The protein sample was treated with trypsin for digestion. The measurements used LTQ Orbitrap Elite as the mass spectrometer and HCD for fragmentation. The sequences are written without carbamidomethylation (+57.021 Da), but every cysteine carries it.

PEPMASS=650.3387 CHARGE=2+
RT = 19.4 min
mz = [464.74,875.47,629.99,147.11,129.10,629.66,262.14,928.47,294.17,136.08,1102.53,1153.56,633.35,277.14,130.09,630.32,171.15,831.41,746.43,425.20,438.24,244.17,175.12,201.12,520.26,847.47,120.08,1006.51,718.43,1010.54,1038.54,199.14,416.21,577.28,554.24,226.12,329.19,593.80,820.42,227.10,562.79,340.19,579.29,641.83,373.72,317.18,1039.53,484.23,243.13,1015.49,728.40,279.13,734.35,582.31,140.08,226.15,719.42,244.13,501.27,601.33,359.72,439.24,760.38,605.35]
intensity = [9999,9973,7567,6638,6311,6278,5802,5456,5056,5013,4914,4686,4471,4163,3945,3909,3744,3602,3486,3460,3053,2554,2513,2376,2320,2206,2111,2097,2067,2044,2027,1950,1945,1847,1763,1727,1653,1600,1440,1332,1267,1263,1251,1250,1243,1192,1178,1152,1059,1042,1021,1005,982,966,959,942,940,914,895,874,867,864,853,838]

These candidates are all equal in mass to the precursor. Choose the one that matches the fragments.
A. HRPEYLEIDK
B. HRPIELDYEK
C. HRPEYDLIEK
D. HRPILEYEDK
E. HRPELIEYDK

The answer is E, HRPELIEYDK.

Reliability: 0.99
Peak identities: y1 +K at 147.11; y2 +D at 262.14; y3 +Y at 425.20; y4 +E at 554.24; y8 at 1006.51; b2 +HR at 294.17; b4 +PE at 520.26; b5 +L at 633.35; b5^2+ at 317.18; b6 +I at 746.43; b6^2+ at 373.72; b7 +E at 875.47; b7^2+ at 438.24; b8 +Y at 1038.54; b9 +D at 1153.56; b9^2+ at 577.28; y1-18 at 129.10; y1-17 at 130.09; y2-18 at 244.13; b2-17 at 277.14; a5 at 605.35; a6 at 718.43; a7 at 847.47; a8 at 1010.54; parent-17^2+ at 641.83; internal PE at 227.10; internal EL at 243.13; internal PEL at 340.19; internal PELIE at 582.31; imm(Y) at 136.08